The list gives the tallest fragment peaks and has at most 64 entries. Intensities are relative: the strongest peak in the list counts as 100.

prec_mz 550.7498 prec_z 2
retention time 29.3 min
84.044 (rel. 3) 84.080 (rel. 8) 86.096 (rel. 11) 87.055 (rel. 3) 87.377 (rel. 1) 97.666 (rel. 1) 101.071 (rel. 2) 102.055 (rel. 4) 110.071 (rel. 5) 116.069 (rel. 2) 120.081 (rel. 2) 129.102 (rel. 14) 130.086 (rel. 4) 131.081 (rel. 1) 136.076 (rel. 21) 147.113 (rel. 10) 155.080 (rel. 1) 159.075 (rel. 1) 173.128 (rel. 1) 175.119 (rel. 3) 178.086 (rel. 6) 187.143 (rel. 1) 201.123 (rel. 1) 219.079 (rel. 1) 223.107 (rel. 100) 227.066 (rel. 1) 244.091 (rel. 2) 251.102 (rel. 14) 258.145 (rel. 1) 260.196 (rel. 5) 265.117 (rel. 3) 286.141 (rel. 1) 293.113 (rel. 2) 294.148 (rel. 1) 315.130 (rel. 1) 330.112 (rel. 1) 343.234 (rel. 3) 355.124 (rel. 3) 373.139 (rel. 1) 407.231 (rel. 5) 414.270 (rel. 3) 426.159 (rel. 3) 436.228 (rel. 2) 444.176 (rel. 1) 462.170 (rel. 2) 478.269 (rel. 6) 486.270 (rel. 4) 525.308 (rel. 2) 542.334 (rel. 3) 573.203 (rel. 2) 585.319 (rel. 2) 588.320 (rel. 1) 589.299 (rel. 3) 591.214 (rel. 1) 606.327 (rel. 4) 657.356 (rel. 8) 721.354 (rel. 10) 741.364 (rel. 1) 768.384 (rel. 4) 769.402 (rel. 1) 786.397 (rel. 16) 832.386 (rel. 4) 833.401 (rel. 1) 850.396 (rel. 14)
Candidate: SYEN[+0.9840]QAM[+15.9949]LK [99%]
Modifications: deamidation on N4 and oxidation on M7; Molecular formula: C46H73N11O18S; Calculated mass: 1099.4856 Da; Precursor mass error: -0.5 ppm; Bond coverage: 7 of 8
Fragment ions:
84.044 (rel. 3)[imm(E-H2O)] 84.080 (rel. 8)[imm(K-NH3)] 86.096 (rel. 11)[imm(L/I)] 87.055 (rel. 3)[none] 87.377 (rel. 1)[none] 97.666 (rel. 1)[none] 101.071 (rel. 2)[imm(Q)] 102.055 (rel. 4)[imm(E)] 110.071 (rel. 5)[none] 116.069 (rel. 2)[none] 120.081 (rel. 2)[none] 129.102 (rel. 14)[y1-H2O] 130.086 (rel. 4)[y1-NH3] 131.081 (rel. 1)[none] 136.076 (rel. 21)[imm(Y)] 147.113 (rel. 10)[y1] 155.080 (rel. 1)[none] 159.075 (rel. 1)[none] 173.128 (rel. 1)[none] 175.119 (rel. 3)[none] 178.086 (rel. 6)[none] 187.143 (rel. 1)[none] 201.123 (rel. 1)[none] 219.079 (rel. 1)[int(AM[+15.9949])] 223.107 (rel. 100)[a2] 227.066 (rel. 1)[none] 244.091 (rel. 2)[int(N[+0.9840]Q)] 251.102 (rel. 14)[b2] 258.145 (rel. 1)[none] 260.196 (rel. 5)[y2] 265.117 (rel. 3)[int(YE-CO)] 286.141 (rel. 1)[none] 293.113 (rel. 2)[int(YE)] 294.148 (rel. 1)[none] 315.130 (rel. 1)[int(N[+0.9840]QA)] 330.112 (rel. 1)[none] 343.234 (rel. 3)[y3-CH4SO] 355.124 (rel. 3)[none] 373.139 (rel. 1)[none] 407.231 (rel. 5)[y3] 414.270 (rel. 3)[y4-CH4SO] 426.159 (rel. 3)[none] 436.228 (rel. 2)[none] 444.176 (rel. 1)[none] 462.170 (rel. 2)[none] 478.269 (rel. 6)[y4] 486.270 (rel. 4)[none] 525.308 (rel. 2)[none] 542.334 (rel. 3)[none] 573.203 (rel. 2)[none] 585.319 (rel. 2)[none] 588.320 (rel. 1)[none] 589.299 (rel. 3)[y5-NH3] 591.214 (rel. 1)[none] 606.327 (rel. 4)[y5] 657.356 (rel. 8)[y6-CH4SO] 721.354 (rel. 10)[y6] 741.364 (rel. 1)[none] 768.384 (rel. 4)[none] 769.402 (rel. 1)[none] 786.397 (rel. 16)[y7-CH4SO] 832.386 (rel. 4)[y7-H2O] 833.401 (rel. 1)[none] 850.396 (rel. 14)[y7]

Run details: Digestion: trypsin. Instrument: Q Exactive Plus (fragmentation by HCD).